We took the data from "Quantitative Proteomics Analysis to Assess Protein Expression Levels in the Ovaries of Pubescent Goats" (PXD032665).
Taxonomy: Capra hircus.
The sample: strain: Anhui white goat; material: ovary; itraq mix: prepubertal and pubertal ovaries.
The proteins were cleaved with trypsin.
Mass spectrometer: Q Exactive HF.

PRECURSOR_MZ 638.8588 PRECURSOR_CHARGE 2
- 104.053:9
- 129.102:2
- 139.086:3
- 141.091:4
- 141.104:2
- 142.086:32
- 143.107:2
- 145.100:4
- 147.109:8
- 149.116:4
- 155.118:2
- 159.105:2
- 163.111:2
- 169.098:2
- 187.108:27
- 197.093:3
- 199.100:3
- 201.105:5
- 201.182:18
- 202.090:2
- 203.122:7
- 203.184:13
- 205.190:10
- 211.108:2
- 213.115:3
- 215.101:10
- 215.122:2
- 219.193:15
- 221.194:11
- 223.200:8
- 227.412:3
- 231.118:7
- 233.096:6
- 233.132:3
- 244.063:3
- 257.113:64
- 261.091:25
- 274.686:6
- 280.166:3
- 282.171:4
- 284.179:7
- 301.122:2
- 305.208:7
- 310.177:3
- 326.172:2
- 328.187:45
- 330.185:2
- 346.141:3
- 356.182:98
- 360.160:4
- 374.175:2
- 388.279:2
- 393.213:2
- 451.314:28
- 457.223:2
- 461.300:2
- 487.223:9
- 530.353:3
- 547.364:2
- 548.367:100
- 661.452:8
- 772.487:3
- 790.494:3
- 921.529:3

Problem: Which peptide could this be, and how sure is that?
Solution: [Acetyl]-VDVMELPK[iTRAQ8plex] [0.99]

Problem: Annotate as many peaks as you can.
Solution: 451.314 (y1) | 548.367 (y2) | 661.452 (y3) | 790.494 (y4) | 921.529 (y5) | 142.086 (b1) | 257.113 (b2) | 356.182 (b3) | 487.223 (b4) | 772.487 (y4-H2O) | 328.187 (a3) | 187.108 (internal DV-CO) | 215.101 (internal DV) | 233.096 (internal ME-CO) | 261.091 (internal ME) | 346.141 (internal DVM) | 360.160 (internal VME) | 374.175 (internal MEL) | 104.053 (Imm-M)

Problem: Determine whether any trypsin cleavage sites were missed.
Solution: No.

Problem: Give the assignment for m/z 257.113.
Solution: At m/z 257.113: b2, corresponding to the first 2 residues (VD), charge 1+.